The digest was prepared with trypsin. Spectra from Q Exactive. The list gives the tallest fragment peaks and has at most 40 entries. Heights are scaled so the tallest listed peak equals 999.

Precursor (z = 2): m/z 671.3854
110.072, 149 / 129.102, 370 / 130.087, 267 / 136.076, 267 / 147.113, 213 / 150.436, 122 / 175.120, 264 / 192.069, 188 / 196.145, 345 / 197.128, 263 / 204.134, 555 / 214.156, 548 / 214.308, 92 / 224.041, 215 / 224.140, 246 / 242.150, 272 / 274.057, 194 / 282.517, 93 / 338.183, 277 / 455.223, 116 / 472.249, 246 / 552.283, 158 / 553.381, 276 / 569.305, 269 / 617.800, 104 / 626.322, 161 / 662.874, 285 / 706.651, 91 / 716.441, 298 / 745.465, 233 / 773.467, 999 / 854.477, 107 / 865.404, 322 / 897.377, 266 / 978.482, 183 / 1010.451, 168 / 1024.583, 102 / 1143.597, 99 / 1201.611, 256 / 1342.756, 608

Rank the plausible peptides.
RGILLYGPPGNGK 0.99

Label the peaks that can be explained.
{"129.102": "y1-H2O", "130.087": "y1-NH3", "136.076": "imm Y", "147.113": "y1", "204.134": "y2", "455.223": "y5-NH3", "472.249": "y5", "552.283": "y6-NH3", "553.381": "b5", "569.305": "y6", "626.322": "y7", "662.874": "prec-NH3²⁺", "716.441": "b6", "773.467": "b7", "1024.583": "b10"}

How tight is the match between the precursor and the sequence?
Since the calculated m/z is 671.3855, the error works out to -0.2 ppm.

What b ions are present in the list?
b5, b6, b7 and b10.

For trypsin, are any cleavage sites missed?
No cut occurred after R1, so the count is 1.

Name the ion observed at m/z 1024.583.
At m/z 1024.583: b10, corresponding to the first 10 residues (RGILLYGPPG), charge 1+.